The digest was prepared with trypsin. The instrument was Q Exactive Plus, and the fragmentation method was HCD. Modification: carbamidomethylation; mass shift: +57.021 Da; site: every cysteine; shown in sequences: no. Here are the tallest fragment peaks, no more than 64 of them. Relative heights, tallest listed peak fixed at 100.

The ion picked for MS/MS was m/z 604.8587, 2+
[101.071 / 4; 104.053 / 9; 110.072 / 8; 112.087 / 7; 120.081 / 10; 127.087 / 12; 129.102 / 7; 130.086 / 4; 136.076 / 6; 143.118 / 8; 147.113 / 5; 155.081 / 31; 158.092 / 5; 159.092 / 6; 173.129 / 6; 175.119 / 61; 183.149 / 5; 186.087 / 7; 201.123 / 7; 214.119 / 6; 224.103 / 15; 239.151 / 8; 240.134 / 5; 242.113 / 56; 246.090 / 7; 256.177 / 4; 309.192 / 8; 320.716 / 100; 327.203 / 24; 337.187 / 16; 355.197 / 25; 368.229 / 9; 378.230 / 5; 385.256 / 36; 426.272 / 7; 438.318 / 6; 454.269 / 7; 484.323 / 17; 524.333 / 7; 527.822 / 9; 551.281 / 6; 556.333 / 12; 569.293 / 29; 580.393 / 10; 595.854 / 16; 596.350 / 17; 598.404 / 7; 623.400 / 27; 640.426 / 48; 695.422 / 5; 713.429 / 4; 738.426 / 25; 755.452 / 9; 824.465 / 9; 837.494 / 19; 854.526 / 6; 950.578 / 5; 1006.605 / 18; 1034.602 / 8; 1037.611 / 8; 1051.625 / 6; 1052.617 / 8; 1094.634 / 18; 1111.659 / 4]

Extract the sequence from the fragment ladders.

Neutral mass 1207.703 Da (precursor m/z 604.8587, 2+).

y series read C-terminus first; origin at water plus a proton (19.018):
y1 175.119: +156.101 = R
y3 385.256: +210.137 = possibly L/I + P
y5 640.426: +255.170 = possibly R + V
y6 755.452: +115.026 = D
y7 854.526: +99.074 = V
y ion 1111.659: +257.133 = possibly A + W, or E + K, or R + T
Remaining mass between the last y ion and MH+: 97.05 = P

b series, reading in from the N-terminus, initial value a proton (1.007):
b2 155.081: +154.074 = possibly G + P
b3 242.113: +87.032 = S
b4 355.197: +113.084 = L/I
b5 454.269: +99.072 = V
b6 569.293: +115.024 = D
b8 824.465: +255.172 = possibly R + V
b10 1034.602: +210.137 = possibly L/I + P
How far from the last b ion to MH+ minus water? 156.10 = R

Given the precursor mass, the b ion at 155.081 and the y ion at 1111.659 break bonds that are 57.02 apart: G

Result: PGSLVD<255.172><210.137>R, incomplete where a mass is shown. Mass does not tell L from I, so L stands for either.

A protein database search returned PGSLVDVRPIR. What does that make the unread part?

The gap of 255.172 is VR, calculated 255.170.
The gap of 210.137 is PI, calculated 210.137.
Peptide mass: 1207.704 Da (calculated).

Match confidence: high, 99%
Interpreted peaks: 175.12 (y1), 385.26 (y3), 640.43 (y5), 320.72 (y5 2+), 755.45 (y6), 378.23 (y6 2+), 854.53 (y7), 527.82 (y9 2+), 1111.66 (y10), 556.33 (y10 2+), 155.08 (b2), 242.11 (b3), 355.20 (b4), 454.27 (b5), 569.29 (b6), 824.47 (b8), 1034.60 (b10), 158.09 (y1-NH3), 368.23 (y3-NH3), 524.33 (y4-NH3), 623.40 (y5-NH3), 738.43 (y6-NH3), 837.49 (y7-NH3), 950.58 (y8-NH3), 1037.61 (y9-NH3), 1094.63 (y10-NH3), 224.10 (b3-H2O), 337.19 (b4-H2O), 551.28 (b6-H2O), 127.09 (a2), 214.12 (a3), 327.20 (a4), 426.27 (a5), 1006.61 (a10), 595.85 (parent-H2O 2+), 596.35 (parent-NH3 2+), 173.13 (internal SL-CO), 201.12 (internal SL), 256.18 (internal VR), 112.09 (imm(R-NH3))